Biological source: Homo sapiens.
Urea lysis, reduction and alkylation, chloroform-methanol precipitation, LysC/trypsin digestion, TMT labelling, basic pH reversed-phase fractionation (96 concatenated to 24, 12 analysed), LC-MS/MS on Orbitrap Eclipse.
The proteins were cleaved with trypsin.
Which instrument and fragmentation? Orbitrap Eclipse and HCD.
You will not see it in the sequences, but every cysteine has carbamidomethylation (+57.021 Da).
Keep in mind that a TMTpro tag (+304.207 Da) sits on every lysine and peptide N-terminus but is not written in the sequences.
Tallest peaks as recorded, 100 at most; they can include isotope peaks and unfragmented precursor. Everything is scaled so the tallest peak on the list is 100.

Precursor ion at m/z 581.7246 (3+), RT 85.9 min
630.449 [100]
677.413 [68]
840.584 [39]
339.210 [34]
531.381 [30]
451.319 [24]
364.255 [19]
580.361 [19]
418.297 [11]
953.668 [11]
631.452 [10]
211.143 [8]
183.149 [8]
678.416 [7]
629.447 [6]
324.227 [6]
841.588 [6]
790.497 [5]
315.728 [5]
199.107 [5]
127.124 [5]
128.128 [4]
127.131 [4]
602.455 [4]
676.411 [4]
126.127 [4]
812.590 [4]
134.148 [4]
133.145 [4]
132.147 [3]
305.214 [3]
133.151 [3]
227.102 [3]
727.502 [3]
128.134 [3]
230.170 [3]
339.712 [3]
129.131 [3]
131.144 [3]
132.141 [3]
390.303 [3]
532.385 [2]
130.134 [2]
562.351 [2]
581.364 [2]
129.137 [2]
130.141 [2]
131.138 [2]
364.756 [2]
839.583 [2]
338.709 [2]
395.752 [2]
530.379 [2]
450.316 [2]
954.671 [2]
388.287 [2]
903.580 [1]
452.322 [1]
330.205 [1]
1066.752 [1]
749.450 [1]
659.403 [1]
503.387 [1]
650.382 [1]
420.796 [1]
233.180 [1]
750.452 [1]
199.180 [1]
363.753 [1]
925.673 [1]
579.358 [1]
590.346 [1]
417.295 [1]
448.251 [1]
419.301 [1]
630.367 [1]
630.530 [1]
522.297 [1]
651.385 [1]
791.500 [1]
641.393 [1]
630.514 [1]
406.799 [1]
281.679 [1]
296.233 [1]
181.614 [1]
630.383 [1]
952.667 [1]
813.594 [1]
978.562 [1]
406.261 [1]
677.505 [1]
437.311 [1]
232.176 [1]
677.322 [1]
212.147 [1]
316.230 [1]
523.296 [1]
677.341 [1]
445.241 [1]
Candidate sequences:
1. LLVPILLPEK (confidence 99%)
Formula: C72[13C]14H149N13[15N]4O19
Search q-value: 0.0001
Protein: Mannose-P-dolichol utilization defect 1 protein (MPDU1, O75352)
Protein positions: 12-21
Organism: Homo sapiens
Measured neutral mass: 1742.152 Da
Residues the ladder does not order: P8-E9
Ions assigned:
630.449  b3
677.413  y3
840.584  b5
339.210  y3 2+
531.381  b2
451.319  y1
418.297  b1
953.668  b6
631.452  b3 M+1
211.143  PI internal
183.149  PI-CO internal
678.416  y3 M+1
324.227  PIL internal
841.588  b5 M+1
790.497  y4
199.107  PE-CO internal
127.124  reporter ion
128.128  reporter ion
127.131  reporter ion
602.455  a3
126.127  reporter ion
812.590  a5
134.148  reporter ion
133.145  reporter ion
132.147  reporter ion
305.214  cleaved tag
133.151  reporter ion
227.102  PE internal
727.502  b4
128.134  reporter ion
339.712  y3 2+ M+1
129.131  reporter ion
131.144  reporter ion
132.141  reporter ion
390.303  a1
532.385  b2 M+1
130.134  reporter ion
562.351  y2-H2O
129.137  reporter ion
130.141  reporter ion
131.138  reporter ion
395.752  y4 2+
954.671  b6 M+1
903.580  y5
452.322  y1 M+1
330.205  y3-H2O 2+
1066.752  b7
659.403  y3-H2O
503.387  a2
925.673  a6
419.301  b1 M+1
791.500  y4 M+1
281.679  y2-H2O 2+
813.594  a5 M+1
437.311  PILL internal
212.147  PI internal M+1